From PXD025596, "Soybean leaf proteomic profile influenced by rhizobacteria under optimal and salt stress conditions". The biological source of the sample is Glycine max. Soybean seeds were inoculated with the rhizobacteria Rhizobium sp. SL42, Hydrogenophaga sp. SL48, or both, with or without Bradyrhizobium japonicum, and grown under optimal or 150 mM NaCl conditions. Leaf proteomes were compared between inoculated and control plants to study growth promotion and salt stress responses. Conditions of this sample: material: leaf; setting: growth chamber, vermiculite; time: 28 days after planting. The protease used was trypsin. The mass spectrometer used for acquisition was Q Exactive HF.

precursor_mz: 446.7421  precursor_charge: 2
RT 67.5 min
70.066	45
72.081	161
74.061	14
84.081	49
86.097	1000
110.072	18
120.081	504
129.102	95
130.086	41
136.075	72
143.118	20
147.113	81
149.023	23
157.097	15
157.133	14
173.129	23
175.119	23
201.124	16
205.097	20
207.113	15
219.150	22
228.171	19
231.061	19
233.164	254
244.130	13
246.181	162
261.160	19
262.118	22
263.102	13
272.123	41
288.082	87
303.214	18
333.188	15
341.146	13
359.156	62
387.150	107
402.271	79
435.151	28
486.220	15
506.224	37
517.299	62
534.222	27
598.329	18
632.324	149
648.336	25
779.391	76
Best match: LFDDGVVK - 0.99
PTMs: none
Elemental formula: C41H65N9O13
Calculated mass: 891.4702 Da
Precursor error: -0.6 ppm
Explained intensity: 84%
Backbone bonds with an ion: 6 of 7
Precursor neutral mass: 891.470 Da
Matched peaks:
70.066	45 <?>
72.081	161 <imm. V>
74.061	14 <?>
84.081	49 <imm. K-NH3>
86.097	1000 <imm. L/I>
110.072	18 <?>
120.081	504 <imm. F>
129.102	95 <y1-H2O>
130.086	41 <y1-NH3>
136.075	72 <?>
143.118	20 <?>
147.113	81 <y1>
149.023	23 <?>
157.097	15 <int. GV>
157.133	14 <?>
173.129	23 <?>
175.119	23 <?>
201.124	16 <?>
205.097	20 <?>
207.113	15 <?>
219.150	22 <?>
228.171	19 <y2-H2O>
231.061	19 <int. DD>
233.164	254 <a2>
244.130	13 <?>
246.181	162 <y2>
261.160	19 <b2>
262.118	22 <?>
263.102	13 <int. FD>
272.123	41 <int. DGV>
288.082	87 <int. DDG>
303.214	18 <?>
333.188	15 <?>
341.146	13 <?>
359.156	62 <?>
387.150	107 <int. DDGV>
402.271	79 <y4>
435.151	28 <int. FDDG>
486.220	15 <?>
506.224	37 <?>
517.299	62 <y5>
534.222	27 <?>
598.329	18 <?>
632.324	149 <y6>
648.336	25 <?>
779.391	76 <y7>